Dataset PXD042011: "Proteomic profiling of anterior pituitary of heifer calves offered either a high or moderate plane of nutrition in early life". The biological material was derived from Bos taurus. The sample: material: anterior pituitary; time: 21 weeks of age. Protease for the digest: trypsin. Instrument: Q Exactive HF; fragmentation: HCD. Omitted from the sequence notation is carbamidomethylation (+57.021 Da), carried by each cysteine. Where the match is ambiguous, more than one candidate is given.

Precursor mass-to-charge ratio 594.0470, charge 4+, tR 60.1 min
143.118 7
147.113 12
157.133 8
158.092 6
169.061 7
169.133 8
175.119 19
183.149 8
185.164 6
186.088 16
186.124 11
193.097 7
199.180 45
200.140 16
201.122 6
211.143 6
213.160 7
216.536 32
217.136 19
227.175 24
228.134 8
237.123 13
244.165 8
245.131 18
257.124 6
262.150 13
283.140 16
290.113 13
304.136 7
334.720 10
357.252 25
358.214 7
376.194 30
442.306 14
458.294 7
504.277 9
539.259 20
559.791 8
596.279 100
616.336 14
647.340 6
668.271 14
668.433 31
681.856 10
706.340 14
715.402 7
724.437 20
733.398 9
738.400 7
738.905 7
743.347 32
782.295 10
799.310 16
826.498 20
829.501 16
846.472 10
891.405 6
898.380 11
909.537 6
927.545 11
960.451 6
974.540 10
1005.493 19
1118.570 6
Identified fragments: 175.119 -> y1; 262.150 -> y2; 504.277 -> y4; 706.340 -> y6; 1005.493 -> y9; 1118.570 -> y10; 559.791 -> y10++; 616.336 -> y11++; 681.856 -> y12++; 738.400 -> y13++; 668.271 -> b6; 799.310 -> b7; 898.380 -> b8; 158.092 -> y1-NH3; 782.295 -> b7-NH3; 738.905 -> y13++ 13C
Candidate: QHSNSNMVIMLIGNKSDLESR (high, 99%)
Modified residues: none | Chemical formula: C97H165N31O34S2 | Precursor error: +0.5 ppm | Backbone bonds with an ion: 11 of 20